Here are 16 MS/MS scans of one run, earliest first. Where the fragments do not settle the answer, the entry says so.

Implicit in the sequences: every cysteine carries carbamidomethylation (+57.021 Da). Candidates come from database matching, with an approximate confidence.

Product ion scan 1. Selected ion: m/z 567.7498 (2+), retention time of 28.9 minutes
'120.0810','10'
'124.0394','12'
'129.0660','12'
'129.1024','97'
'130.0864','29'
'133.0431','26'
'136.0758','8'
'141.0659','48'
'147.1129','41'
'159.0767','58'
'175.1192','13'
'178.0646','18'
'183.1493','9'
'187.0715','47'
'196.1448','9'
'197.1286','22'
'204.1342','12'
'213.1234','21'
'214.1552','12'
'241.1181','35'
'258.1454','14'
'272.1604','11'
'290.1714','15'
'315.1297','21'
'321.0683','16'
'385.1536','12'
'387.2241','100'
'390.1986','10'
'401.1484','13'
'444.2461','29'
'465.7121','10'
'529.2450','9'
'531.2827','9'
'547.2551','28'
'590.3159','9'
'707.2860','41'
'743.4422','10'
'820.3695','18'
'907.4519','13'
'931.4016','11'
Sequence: GEQICCPE[Methyl]K
Posterior probability: 90%
Explained intensity: 69%
Bonds covered: 7 of 8
Protein match: Glycine reductase complex selenoprotein GrdB2 (grdB-2, Q73KU8)
Residues: 159-167
Fragment matches: 129.1024 = y1-H2O; 130.0864 = y1-NH3; 133.0431 = imm C(cam); 147.1129 = y1; 159.0767 = a2; 187.0715 = b2; 213.1234 = internal PE[Methyl]-CO; 241.1181 = internal PE[Methyl]; 272.1604 = y2-H2O; 290.1714 = y2; 315.1297 = b3; 321.0683 = internal CC; 387.2241 = y3; 401.1484 = internal CPE[Methyl]; 465.7121 = y7-H2O^2; 529.2450 = y4-H2O; 547.2551 = y4; 707.2860 = y5; 820.3695 = y6; 931.4016 = y7-NH3

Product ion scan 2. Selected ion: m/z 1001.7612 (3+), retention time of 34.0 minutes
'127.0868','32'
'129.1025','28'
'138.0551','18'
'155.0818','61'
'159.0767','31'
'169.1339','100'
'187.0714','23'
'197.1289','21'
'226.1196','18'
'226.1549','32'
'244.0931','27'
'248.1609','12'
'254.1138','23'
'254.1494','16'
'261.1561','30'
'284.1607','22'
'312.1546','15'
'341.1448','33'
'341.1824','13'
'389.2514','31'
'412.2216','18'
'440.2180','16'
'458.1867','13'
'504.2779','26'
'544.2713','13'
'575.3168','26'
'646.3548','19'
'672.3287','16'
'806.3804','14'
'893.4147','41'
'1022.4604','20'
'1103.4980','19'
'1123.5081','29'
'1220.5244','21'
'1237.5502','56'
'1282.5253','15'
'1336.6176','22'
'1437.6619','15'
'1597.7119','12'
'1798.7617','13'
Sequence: DAGPVSSSSAESESNCTVNTESCAADKNK with an M+1 precursor
Posterior probability: 95%
Explained intensity: 83%
Bonds covered: 18 of 28
Protein match: P-type Cu(2+) transporter (TDE_0008, Q73RS7)
Residues: 792-820
Fragment matches: 127.0868 = internal GP-CO; 129.1025 = y1-H2O; 155.0818 = internal GP; 159.0767 = a2; 169.1339 = internal PV-CO; 187.0714 = b2; 197.1289 = internal PV; 226.1196 = internal AGP; 244.0931 = b3; 254.1494 = internal GPV; 261.1561 = y2; 284.1607 = internal PVS; 341.1448 = b4; 341.1824 = internal GPVS; 389.2514 = y3; 412.2216 = a5; 440.2180 = b5; 504.2779 = y4; 575.3168 = y5; 646.3548 = y6; 806.3804 = y7; 893.4147 = y8; 1022.4604 = y9; 1123.5081 = y10; 1220.5244 = y11-NH3; 1237.5502 = y11; 1336.6176 = y12; 1437.6619 = y13; 1597.7119 = y14; 1798.7617 = y16

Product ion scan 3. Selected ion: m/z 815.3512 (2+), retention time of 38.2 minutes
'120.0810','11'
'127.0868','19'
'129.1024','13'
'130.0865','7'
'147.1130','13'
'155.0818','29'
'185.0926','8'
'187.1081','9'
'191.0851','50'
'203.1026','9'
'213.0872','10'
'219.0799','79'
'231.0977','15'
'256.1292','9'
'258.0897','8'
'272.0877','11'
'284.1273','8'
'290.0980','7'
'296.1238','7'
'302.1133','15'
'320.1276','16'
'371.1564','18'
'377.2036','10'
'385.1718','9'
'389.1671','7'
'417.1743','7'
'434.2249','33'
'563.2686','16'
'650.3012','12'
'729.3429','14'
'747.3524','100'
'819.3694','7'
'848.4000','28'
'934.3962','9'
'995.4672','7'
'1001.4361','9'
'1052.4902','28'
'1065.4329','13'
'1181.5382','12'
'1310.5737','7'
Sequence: M[Oxidation]ATEEGFTPSEGSE[Methyl]K
Posterior probability: 85%
Explained intensity: 83%
Bonds covered: 12 of 14
Protein match: Flagellar filament outer layer protein (flaA, Q73M00)
Residues: 332-346
Fragment matches: 120.0810 = imm F; 129.1024 = y1-H2O; 130.0865 = y1-NH3; 147.1130 = y1; 155.0818 = b2-CH4SO; 185.0926 = internal PS; 191.0851 = a2; 203.1026 = internal TE-CO; 213.0872 = internal TE-H2O; 219.0799 = b2; 231.0977 = internal TE; 256.1292 = b3-CH4SO; 302.1133 = b3-H2O; 320.1276 = b3; 371.1564 = internal PSEG; 377.2036 = y3; 385.1718 = b4-CH4SO; 434.2249 = y4; 563.2686 = y5; 650.3012 = y6; 729.3429 = y7-H2O; 747.3524 = y7; 848.4000 = y8; 995.4672 = y9; 1052.4902 = y10; 1181.5382 = y11; 1310.5737 = y12

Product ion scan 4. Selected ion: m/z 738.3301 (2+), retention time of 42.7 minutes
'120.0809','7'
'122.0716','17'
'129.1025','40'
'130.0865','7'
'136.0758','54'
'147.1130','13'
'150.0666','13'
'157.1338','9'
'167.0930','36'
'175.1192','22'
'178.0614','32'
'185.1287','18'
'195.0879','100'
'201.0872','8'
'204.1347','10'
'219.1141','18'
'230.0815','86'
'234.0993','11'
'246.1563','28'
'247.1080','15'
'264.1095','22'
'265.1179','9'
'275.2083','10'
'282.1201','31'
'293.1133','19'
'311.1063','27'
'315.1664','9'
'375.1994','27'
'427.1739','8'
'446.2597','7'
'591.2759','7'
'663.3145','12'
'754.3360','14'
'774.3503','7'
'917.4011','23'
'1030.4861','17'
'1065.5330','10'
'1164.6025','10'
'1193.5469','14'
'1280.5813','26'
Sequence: GHSYLYYTDEAR with an M+1 precursor
Posterior probability: 90%
Explained intensity: 54%
Bonds covered: 9 of 11
Protein match: Serine aminopeptidase S33 domain-containing protein (TDE_0371, Q73QS2)
Residues: 280-291
Fragment matches: 136.0758 = imm Y; 167.0930 = a2; 175.1192 = y1; 195.0879 = b2; 201.0872 = internal EA; 246.1563 = y2; 247.1080 = internal YT-H2O; 264.1095 = b3-H2O; 265.1179 = internal YT; 282.1201 = b3; 375.1994 = y3; 427.1739 = b4-H2O; 591.2759 = y5; 754.3360 = y6; 917.4011 = y7; 1030.4861 = y8; 1193.5469 = y9; 1280.5813 = y10

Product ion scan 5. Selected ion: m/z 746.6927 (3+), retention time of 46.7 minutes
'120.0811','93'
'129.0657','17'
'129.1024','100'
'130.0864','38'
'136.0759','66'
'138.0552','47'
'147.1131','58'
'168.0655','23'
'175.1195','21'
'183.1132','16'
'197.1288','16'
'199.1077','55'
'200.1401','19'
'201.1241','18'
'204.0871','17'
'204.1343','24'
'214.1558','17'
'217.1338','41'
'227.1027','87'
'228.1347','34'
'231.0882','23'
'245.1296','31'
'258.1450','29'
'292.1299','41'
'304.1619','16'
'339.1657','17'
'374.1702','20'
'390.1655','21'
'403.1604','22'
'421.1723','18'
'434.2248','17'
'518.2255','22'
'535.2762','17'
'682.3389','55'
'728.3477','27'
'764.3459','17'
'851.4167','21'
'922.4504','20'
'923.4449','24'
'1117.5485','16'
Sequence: FPEYQVQVEGHANTTTGTEK with an M+2 precursor
Posterior probability: 90%
Explained intensity: 54%
Bonds covered: 7 of 19
Protein match: OmpA family protein (TDE_2028, Q73L37)
Residues: 1255-1274
Fragment matches: 120.0811 = imm F; 129.1024 = y1-H2O; 130.0864 = y1-NH3; 136.0759 = imm Y; 147.1131 = y1; 217.1338 = a2; 245.1296 = b2; 258.1450 = y2-H2O; 374.1702 = b3; 390.1655 = internal PEY; 403.1604 = internal EYQ-H2O; 421.1723 = internal EYQ; 434.2248 = y4; 518.2255 = internal PEYQ; 535.2762 = y5; 728.3477 = y14-NH3^2; 851.4167 = y8; 922.4504 = y9; 923.4449 = y17-NH3^2

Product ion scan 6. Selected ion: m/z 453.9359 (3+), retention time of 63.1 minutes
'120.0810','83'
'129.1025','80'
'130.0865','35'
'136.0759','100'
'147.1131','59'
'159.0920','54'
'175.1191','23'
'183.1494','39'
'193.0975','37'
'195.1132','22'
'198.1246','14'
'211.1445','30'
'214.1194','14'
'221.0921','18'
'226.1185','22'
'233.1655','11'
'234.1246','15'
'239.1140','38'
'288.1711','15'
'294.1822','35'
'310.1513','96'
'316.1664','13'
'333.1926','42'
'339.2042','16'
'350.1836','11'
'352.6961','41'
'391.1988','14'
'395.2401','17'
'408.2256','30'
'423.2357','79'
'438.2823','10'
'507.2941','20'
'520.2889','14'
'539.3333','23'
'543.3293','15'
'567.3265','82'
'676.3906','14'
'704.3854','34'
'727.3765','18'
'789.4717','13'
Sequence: [Delta:H(2)C(2)]-RAIAEHIPIWK
Posterior probability: 75%
Fragment matches: 129.1025 = y1-H2O; 130.0865 = y1-NH3; 147.1131 = y1; 159.0920 = imm W; 175.1191 = b3-H2O^2; 316.1664 = y2-NH3; 333.1926 = y2; 352.6961 = b6^2; 438.2823 = b4; 539.3333 = a5; 543.3293 = y4; 567.3265 = b5; 676.3906 = a6; 704.3854 = b6

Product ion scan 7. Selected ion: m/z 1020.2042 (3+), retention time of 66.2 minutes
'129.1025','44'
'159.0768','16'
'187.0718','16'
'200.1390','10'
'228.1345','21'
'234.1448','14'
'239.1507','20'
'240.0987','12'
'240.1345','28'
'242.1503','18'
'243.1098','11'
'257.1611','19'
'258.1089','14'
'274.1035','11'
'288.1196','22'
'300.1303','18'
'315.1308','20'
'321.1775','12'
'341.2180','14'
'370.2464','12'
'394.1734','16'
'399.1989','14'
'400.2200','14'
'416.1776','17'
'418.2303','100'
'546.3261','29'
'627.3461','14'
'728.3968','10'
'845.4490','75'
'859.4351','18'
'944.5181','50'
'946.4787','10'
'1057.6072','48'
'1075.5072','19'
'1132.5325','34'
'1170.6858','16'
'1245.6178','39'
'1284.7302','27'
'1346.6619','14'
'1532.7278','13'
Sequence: KQLQETMSEGITGEQLNILVGNQKPSSK with an M+1 precursor
Posterior probability: 99%
Explained intensity: 97%
Bonds covered: 19 of 27
Protein match: M18 family aminopeptidase (TDE_2589, Q73K28)
Residues: 180-207
Fragment matches: 129.1025 = y1-H2O; 159.0768 = internal TG; 187.0718 = internal EG; 200.1390 = internal LN-CO; 228.1345 = internal LN; 234.1448 = y2; 239.1507 = b2-H2O; 240.0987 = internal QE-H2O; 240.1345 = b2-NH3; 242.1503 = internal QL; 243.1098 = internal NQ; 257.1611 = b2; 258.1089 = internal QE; 274.1035 = internal SEG; 288.1196 = internal TGE; 300.1303 = internal GNQ; 315.1308 = internal GEQ; 321.1775 = y3; 341.2180 = internal LNI; 370.2464 = b3; 399.1989 = internal VGNQ; 400.2200 = y4-H2O; 416.1776 = internal TGEQ; 418.2303 = y4; 546.3261 = y5; 627.3461 = b5; 728.3968 = b6; 845.4490 = y8; 859.4351 = b7; 944.5181 = y9; 1057.6072 = y10; 1075.5072 = b9; 1132.5325 = b10; 1170.6858 = y11; 1245.6178 = b11; 1284.7302 = y12; 1346.6619 = b12; 1532.7278 = b14

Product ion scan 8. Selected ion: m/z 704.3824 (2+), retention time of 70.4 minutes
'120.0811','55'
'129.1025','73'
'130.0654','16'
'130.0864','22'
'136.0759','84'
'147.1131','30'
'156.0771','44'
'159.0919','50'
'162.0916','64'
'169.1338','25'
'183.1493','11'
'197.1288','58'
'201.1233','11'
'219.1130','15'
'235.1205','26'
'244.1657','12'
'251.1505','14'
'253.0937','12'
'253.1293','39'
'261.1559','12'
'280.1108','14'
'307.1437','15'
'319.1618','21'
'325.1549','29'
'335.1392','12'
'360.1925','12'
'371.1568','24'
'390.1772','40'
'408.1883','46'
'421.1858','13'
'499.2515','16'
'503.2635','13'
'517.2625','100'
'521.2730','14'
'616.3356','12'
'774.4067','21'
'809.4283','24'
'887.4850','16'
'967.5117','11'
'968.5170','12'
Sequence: [Carbamyl]-LNHLLSAVPTGDK
Posterior probability: 75%
Fragment matches: 129.1025 = a1; 130.0864 = y1-NH3; 147.1131 = y1; 253.1293 = b2-H2O; 319.1618 = y3; 371.1568 = internal PTGD; 499.2515 = y5-H2O; 517.2625 = y5; 616.3356 = y6; 774.4067 = y8; 887.4850 = y9

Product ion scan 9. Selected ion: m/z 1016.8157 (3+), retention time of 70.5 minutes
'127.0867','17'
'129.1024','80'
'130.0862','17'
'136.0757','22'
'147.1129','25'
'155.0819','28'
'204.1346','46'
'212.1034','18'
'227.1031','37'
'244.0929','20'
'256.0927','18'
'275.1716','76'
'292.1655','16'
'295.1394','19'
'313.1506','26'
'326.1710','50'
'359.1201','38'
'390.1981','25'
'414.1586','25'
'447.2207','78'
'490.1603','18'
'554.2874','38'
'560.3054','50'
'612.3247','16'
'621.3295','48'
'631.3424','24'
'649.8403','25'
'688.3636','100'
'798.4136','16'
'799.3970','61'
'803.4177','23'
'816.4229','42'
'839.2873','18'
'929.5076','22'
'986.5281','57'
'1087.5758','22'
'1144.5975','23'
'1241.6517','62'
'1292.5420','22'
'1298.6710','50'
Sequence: GGEDMADYKPEVIDGTAGPGTGIQGALGDAGK with an M+1 precursor
Posterior probability: 99%
Explained intensity: 91%
Bonds covered: 20 of 31
Protein match: Glycine reductase complex selenoprotein GrdB2 (grdB-2, Q73KU8)
Residues: 17-48
Fragment matches: 127.0867 = internal GP-CO; 129.1024 = y1-H2O; 130.0862 = y1-NH3; 136.0757 = imm Y; 147.1129 = y1; 155.0819 = internal GP; 204.1346 = y2; 212.1034 = internal GPG; 227.1031 = internal PE; 244.0929 = b3; 275.1716 = y3; 292.1655 = internal YK; 313.1506 = internal GPGT; 326.1710 = internal PEV; 359.1201 = b4; 390.1981 = y4; 447.2207 = y5; 490.1603 = b5; 560.3054 = y6; 612.3247 = y14-H2O^2; 621.3295 = y14^2; 631.3424 = y7; 649.8403 = y15^2; 688.3636 = y8; 798.4136 = y9-H2O; 799.3970 = y9-NH3; 816.4229 = y9; 839.2873 = b8; 929.5076 = y10; 986.5281 = y11; 1087.5758 = y12; 1144.5975 = y13; 1241.6517 = y14; 1292.5420 = b12; 1298.6710 = y15

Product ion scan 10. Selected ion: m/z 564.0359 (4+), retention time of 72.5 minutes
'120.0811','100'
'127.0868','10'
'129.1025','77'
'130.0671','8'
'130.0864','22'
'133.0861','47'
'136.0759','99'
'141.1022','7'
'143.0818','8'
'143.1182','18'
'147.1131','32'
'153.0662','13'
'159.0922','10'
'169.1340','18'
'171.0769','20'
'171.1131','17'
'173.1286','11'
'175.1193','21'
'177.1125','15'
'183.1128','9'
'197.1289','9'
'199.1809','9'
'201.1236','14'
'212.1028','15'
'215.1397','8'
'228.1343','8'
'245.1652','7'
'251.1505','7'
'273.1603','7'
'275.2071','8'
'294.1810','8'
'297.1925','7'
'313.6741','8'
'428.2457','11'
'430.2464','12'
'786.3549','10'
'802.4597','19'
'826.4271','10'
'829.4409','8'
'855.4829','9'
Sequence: HKFTGMDYIEYYDSIIKK with an M+2 precursor
Posterior probability: 35%
Fragment matches: 120.0811 = imm F; 129.1025 = y1-H2O; 130.0864 = y1-NH3; 136.0759 = imm Y; 147.1131 = y1; 275.2071 = y2

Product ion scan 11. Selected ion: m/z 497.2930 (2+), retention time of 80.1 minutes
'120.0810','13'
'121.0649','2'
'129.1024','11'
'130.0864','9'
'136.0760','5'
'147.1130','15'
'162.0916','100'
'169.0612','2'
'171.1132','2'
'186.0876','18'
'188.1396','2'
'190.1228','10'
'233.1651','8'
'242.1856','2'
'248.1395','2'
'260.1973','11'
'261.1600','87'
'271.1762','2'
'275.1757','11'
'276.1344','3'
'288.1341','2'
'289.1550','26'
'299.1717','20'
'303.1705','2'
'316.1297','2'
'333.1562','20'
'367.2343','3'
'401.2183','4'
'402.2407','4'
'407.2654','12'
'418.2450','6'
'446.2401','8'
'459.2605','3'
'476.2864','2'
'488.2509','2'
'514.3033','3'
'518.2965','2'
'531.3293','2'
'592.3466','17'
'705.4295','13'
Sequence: [Delta:H(2)C(2)]-VYIGQFLK
Posterior probability: 85%
Explained intensity: 65%
Bonds covered: 6 of 7
Protein match: corrinoid adenosyltransferase (cobO, Q73R81)
Residues: 34-41
Fragment matches: 120.0810 = imm F; 129.1024 = y1-H2O; 130.0864 = y1-NH3; 136.0760 = imm Y; 147.1130 = y1; 171.1132 = internal IG; 186.0876 = internal GQ; 242.1856 = y2-H2O; 248.1395 = internal QF-CO; 260.1973 = y2; 261.1600 = a2; 276.1344 = internal QF; 289.1550 = b2; 299.1717 = internal IGQ; 333.1562 = internal GQF; 402.2407 = b3; 407.2654 = y3; 446.2401 = internal IGQF; 459.2605 = b4; 518.2965 = y4-NH3; 592.3466 = y5; 705.4295 = y6

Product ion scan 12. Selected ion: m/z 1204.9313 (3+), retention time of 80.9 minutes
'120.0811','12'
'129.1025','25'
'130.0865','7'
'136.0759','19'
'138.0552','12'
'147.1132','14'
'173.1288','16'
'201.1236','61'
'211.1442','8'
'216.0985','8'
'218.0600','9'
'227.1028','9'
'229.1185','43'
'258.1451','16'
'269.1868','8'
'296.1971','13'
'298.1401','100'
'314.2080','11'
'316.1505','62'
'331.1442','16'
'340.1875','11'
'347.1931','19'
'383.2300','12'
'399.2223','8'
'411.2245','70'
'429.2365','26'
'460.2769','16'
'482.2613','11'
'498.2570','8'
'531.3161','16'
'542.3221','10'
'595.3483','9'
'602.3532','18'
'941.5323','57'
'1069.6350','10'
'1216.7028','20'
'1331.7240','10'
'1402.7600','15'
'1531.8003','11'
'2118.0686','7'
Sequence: DLSLLSDYSGICGISQEELEADFKPEIAALAEK with an M+1 precursor
Posterior probability: 99%
Explained intensity: 92%
Bonds covered: 16 of 32
Protein match: AAA-ATPase-like domain-containing protein (TDE_2519, Q73JW8)
Residues: 220-252
Fragment matches: 120.0811 = imm F; 129.1025 = y1-H2O; 130.0865 = y1-NH3; 136.0759 = imm Y; 147.1132 = y1; 201.1236 = a2; 216.0985 = internal SQ; 218.0600 = internal CG; 227.1028 = internal PE; 229.1185 = b2; 258.1451 = y2-H2O; 296.1971 = internal LSL-H2O; 298.1401 = b3-H2O; 314.2080 = internal LSL; 316.1505 = b3; 331.1442 = internal GIC; 340.1875 = internal PEI; 347.1931 = y3; 411.2245 = b4-H2O; 429.2365 = b4; 460.2769 = y4; 482.2613 = internal PEIAA; 531.3161 = y5; 542.3221 = b5; 595.3483 = internal PEIAAL; 602.3532 = y6; 941.5323 = y9; 1069.6350 = y10; 1216.7028 = y11; 1331.7240 = y12; 1402.7600 = y13; 1531.8003 = y14; 2118.0686 = y19

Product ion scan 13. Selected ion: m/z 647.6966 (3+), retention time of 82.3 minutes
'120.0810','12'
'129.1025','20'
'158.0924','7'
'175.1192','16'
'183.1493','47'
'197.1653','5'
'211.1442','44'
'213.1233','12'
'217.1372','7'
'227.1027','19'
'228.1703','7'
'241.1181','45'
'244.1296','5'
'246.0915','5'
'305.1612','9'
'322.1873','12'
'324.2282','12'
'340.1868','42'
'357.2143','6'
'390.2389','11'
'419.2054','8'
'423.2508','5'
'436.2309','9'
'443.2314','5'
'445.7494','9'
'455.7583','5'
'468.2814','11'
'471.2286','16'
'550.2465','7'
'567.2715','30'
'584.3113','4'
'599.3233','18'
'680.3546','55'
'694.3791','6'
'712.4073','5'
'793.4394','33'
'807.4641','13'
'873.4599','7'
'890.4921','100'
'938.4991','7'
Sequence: [Delta:H(2)C(2)]-VDVKPEIMIPLIMNFR
Posterior probability: 90%
Explained intensity: 87%
Bonds covered: 13 of 15
Protein match: Pyruvate, phosphate dikinase (TDE_0844, Q73PF5)
Residues: 690-705
Fragment matches: 120.0810 = imm F; 158.0924 = y1-NH3; 175.1192 = y1; 183.1493 = internal IP-CO; 211.1442 = internal IP; 213.1233 = a2; 227.1027 = internal PE; 228.1703 = internal VK; 241.1181 = b2; 246.0915 = internal MN; 305.1612 = y2-NH3; 322.1873 = y2; 324.2282 = internal IPL; 340.1868 = b3; 419.2054 = y3-NH3; 436.2309 = y3; 445.7494 = y7^2; 468.2814 = b4; 471.2286 = internal PEIM; 550.2465 = y4-NH3; 567.2715 = y4; 584.3113 = internal PEIMI; 680.3546 = y5; 694.3791 = b6; 793.4394 = y6; 807.4641 = b7; 873.4599 = y7-NH3; 890.4921 = y7; 938.4991 = b8

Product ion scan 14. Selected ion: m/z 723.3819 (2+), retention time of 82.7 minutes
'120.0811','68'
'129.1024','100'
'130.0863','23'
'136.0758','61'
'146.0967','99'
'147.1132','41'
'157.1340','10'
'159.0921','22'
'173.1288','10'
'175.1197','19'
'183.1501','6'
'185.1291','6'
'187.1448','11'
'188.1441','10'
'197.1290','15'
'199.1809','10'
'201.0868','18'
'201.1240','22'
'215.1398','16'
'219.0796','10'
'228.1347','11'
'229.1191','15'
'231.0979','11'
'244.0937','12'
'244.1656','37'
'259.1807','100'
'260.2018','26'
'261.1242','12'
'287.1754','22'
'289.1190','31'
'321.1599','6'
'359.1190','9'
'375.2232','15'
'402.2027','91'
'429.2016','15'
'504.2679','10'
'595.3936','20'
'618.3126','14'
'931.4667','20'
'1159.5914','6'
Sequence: [Delta:H(2)C(2)]-LFDIAEINEDLK
Posterior probability: 85%
Explained intensity: 62%
Bonds covered: 8 of 11
Protein match: Uncharacterized protein (TDE_1471, Q73MN7)
Residues: 130-141
Fragment matches: 120.0811 = imm F; 129.1024 = y1-H2O; 130.0863 = y1-NH3; 147.1132 = y1; 157.1340 = internal IA-CO; 185.1291 = internal IA; 201.0868 = internal AE; 201.1240 = internal DI-CO; 228.1347 = internal IN; 229.1191 = internal DI; 244.0937 = internal NE; 259.1807 = a2; 260.2018 = y2; 287.1754 = b2; 359.1190 = internal NED; 375.2232 = y3; 402.2027 = b3; 429.2016 = internal DIAE; 504.2679 = y4; 618.3126 = y5; 931.4667 = y8; 1159.5914 = y10

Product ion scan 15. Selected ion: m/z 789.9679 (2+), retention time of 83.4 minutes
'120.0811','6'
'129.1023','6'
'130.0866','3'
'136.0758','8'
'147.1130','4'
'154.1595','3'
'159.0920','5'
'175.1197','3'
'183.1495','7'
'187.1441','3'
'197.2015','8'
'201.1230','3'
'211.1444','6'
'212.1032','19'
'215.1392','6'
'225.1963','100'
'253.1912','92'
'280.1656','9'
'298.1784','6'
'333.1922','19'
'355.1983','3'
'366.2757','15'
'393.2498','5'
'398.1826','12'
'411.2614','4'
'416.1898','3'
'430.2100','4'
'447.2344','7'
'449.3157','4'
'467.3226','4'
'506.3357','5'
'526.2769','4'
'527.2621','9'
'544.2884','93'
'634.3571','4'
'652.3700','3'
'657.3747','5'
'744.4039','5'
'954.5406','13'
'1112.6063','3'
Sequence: [Delta:H(2)C(2)]-ILLTGTPLSIPNWK
Posterior probability: 90%
Explained intensity: 91%
Bonds covered: 10 of 13
Protein match: (R)-2-hydroxyglutaryl-CoA dehydratase, beta subunit, putative (TDE_0389, Q73QQ4)
Residues: 266-279
Fragment matches: 129.1023 = y1-H2O; 130.0866 = y1-NH3; 147.1130 = y1; 159.0920 = imm W; 183.1495 = internal PL-CO; 187.1441 = internal LT-CO; 201.1230 = internal LS; 211.1444 = internal PL; 212.1032 = internal PN; 215.1392 = internal LT; 225.1963 = a2; 253.1912 = b2; 280.1656 = internal PLS-H2O; 298.1784 = internal PLS; 333.1922 = y2; 366.2757 = b3; 398.1826 = internal PNW; 411.2614 = internal PLSI; 430.2100 = y3-NH3; 447.2344 = y3; 449.3157 = b4-H2O; 467.3226 = b4; 506.3357 = b5-H2O; 526.2769 = y4-H2O; 527.2621 = y4-NH3; 544.2884 = y4; 657.3747 = y5; 744.4039 = y6; 954.5406 = y8; 1112.6063 = y10

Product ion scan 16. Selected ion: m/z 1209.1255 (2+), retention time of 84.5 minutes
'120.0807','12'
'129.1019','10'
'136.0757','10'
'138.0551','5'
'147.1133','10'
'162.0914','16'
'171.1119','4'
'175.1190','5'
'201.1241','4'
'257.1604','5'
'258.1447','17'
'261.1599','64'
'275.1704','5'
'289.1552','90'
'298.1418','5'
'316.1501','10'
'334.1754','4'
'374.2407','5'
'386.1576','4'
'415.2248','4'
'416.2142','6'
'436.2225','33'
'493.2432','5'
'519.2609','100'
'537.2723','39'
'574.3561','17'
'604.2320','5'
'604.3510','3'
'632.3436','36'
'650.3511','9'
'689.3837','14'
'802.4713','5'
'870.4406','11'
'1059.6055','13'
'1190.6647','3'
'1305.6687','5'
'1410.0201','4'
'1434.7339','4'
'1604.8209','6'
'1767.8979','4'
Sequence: [Delta:H(2)C(2)]-VYFTLYGLEDMGSIIDSLVQK
Posterior probability: 90%
Explained intensity: 90%
Bonds covered: 14 of 20
Protein match: Lipoprotein, putative (TDE_1110, Q73NP2)
Residues: 414-434
Fragment matches: 120.0807 = imm F; 129.1019 = y1-H2O; 136.0757 = imm Y; 147.1133 = y1; 171.1119 = internal GL; 201.1241 = internal SI; 257.1604 = y2-H2O; 258.1447 = y2-NH3; 261.1599 = a2; 275.1704 = y2; 289.1552 = b2; 298.1418 = internal IDS-H2O; 316.1501 = internal IDS; 334.1754 = internal LYG; 374.2407 = y3; 436.2225 = b3; 519.2609 = b4-H2O; 537.2723 = b4; 574.3561 = y5; 632.3436 = b5-H2O; 650.3511 = b5; 689.3837 = y6; 802.4713 = y7; 870.4406 = b7; 1059.6055 = y10; 1305.6687 = y12; 1604.8209 = y15; 1767.8979 = y16

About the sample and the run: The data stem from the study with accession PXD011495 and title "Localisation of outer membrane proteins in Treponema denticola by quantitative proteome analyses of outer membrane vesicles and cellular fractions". The sample is from Treponema denticola ATCC 35405. Sample details: strain: ATCC 35405. Digestion was done with trypsin. Setup: Q Exactive, HCD.